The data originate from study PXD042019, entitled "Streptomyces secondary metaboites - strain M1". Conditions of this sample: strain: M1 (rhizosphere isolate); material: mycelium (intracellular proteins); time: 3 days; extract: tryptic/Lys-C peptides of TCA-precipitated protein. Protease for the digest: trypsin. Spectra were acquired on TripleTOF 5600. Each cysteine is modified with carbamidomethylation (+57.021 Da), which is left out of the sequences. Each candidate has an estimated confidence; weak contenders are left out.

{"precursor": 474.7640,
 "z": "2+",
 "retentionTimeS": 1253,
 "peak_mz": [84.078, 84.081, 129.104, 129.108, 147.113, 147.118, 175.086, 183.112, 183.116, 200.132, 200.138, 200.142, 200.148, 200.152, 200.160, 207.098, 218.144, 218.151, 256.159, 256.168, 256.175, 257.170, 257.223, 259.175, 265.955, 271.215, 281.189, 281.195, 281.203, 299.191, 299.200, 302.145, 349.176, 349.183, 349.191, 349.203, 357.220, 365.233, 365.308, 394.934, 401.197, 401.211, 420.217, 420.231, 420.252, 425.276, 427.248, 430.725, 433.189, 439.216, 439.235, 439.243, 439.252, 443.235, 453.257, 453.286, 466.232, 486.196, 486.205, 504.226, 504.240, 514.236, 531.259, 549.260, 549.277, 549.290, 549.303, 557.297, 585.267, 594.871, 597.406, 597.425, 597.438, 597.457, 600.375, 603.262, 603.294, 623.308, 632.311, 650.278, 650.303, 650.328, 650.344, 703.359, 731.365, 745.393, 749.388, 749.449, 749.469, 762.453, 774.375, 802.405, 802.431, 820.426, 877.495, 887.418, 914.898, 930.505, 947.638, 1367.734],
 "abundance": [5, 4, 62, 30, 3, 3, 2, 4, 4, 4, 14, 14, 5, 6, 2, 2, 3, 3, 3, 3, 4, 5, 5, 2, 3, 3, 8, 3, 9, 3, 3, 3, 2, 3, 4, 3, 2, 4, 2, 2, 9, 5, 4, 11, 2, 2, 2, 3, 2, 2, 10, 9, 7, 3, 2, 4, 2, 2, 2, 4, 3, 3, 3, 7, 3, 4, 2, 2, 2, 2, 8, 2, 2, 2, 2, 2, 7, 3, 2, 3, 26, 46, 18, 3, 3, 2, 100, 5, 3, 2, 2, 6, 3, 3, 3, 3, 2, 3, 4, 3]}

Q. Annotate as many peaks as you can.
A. y1 +K = 147.113; y2 +A = 218.151; y3 +M = 349.191; y4 +A = 420.231; y5 +E = 549.277; y6 +T = 650.328; y7 +V = 749.388; y8 +K = 877.495; y8^2+ = 439.243; b2 +AK = 200.138; b7 = 731.365; b8 +A = 802.405; y1-H2O = 129.104; y5-H2O = 531.259; y6-H2O = 632.311; y8-NH3^2+ = 430.725; b2-NH3 = 183.112; b3-H2O = 281.195; a3 = 271.215; Imm-K-NH3 = 84.081

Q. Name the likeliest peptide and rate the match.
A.
1. AKVTEAMAK, 0.99

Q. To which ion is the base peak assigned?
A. m/z 749.388 corresponds to y7, i.e. the last 7 residues (VTEAMAK), charge 1+.